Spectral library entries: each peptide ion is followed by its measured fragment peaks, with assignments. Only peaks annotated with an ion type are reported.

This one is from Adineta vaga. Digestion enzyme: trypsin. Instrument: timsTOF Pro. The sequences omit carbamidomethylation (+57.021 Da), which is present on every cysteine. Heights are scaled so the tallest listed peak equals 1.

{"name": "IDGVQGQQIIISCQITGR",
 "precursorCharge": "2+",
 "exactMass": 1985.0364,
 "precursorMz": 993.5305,
 "peakList": [[232.141, 0.04, "y2+"], [333.190, 0.18, "y3+"], [357.211, 0.07, "a4+"], [385.214, 0.07, "b4+"], [446.271, 0.10, "y4+"], [513.266, 0.18, "b5+"], [570.286, 0.14, "b6+"], [574.330, 0.13, "y5+"], [681.324, 0.04, "b7-NH3+"], [698.350, 0.43, "b7+"], [734.363, 0.19, "y6+"], [792.417, 0.09, "y14-H2O++"], [801.424, 0.16, "y14++"], [801.925, 0.21, "y14++ M+1"], [809.383, 0.08, "b8-NH3+"], [821.390, 1.00, "y7+"], [826.407, 0.29, "b8+"], [870.955, 0.08, "y16-NH3++"], [879.476, 0.16, "y16++"], [911.497, 0.05, "a9+"], [921.478, 0.05, "b9-H2O+"], [934.476, 0.62, "y8+"], [939.486, 0.26, "b9+"], [984.518, 0.10, "precursor-H2O++"], [1047.564, 0.50, "y9+"], [1052.573, 0.21, "b10+"], [1160.649, 0.21, "y10+"], [1165.667, 0.11, "b11+"], [1288.715, 0.10, "y11+"], [1473.775, 0.07, "y13+"], [1474.782, 0.12, "y13+ M+1"]]}
Confidence in the match: very strong

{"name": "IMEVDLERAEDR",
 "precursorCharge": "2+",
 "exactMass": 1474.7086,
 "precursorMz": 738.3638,
 "peakList": [[245.131, 0.68, "b2+"], [290.148, 0.84, "y2+"], [374.176, 0.66, "b3+"], [444.733, 1.00, "y7++"], [490.227, 0.45, "y4+"], [616.300, 0.80, "y10++"], [646.330, 0.53, "y5+"], [681.824, 0.39, "y11++"], [729.859, 0.97, "precursor-NH3++"], [758.342, 0.65, "y6-NH3+"], [870.453, 0.28, "y7-H2O+"], [986.456, 0.73, "y8-NH3+"], [986.509, 0.34, "b8+"], [1085.519, 0.42, "y9-NH3+"], [1186.592, 0.63, "b10+"], [1301.606, 0.45, "b11+"], [1302.609, 0.48, "b11+ M+1"]]}
Confidence in the match: very strong

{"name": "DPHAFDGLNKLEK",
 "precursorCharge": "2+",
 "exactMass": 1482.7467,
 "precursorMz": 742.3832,
 "peakList": [[276.156, 0.05, "y2+"], [306.156, 0.03, "internal-PHA"], [333.139, 0.07, "b6-H2O++"], [350.148, 0.11, "b3+"], [421.184, 0.10, "b4+"], [471.200, 0.10, "internal-HAFD"], [548.257, 0.04, "b10++"], [567.812, 0.07, "y10++"], [568.255, 0.08, "b5+"], [627.331, 0.04, "y11-H2O++"], [636.341, 0.90, "y11++"], [660.825, 0.03, "b12-NH3++"], [669.325, 0.04, "b12++"], [675.865, 0.05, "y12-H2O++"], [676.366, 0.09, "y12-NH3++"], [683.284, 0.07, "b6+"], [684.869, 1.00, "y12++"], [733.378, 0.10, "precursor-H2O++"], [733.875, 0.10, "precursor-NH3++"], [740.297, 0.04, "b7+"], [801.484, 0.23, "y7+"], [853.374, 0.03, "b8+"], [899.485, 0.04, "y8-NH3+"], [916.512, 0.07, "y8+"], [917.511, 0.07, "y8+ M+1"], [1045.564, 0.04, "y9-H2O+"], [1063.578, 0.19, "y9+"], [1134.609, 0.15, "y10+"]]}
Confidence in the match: very strong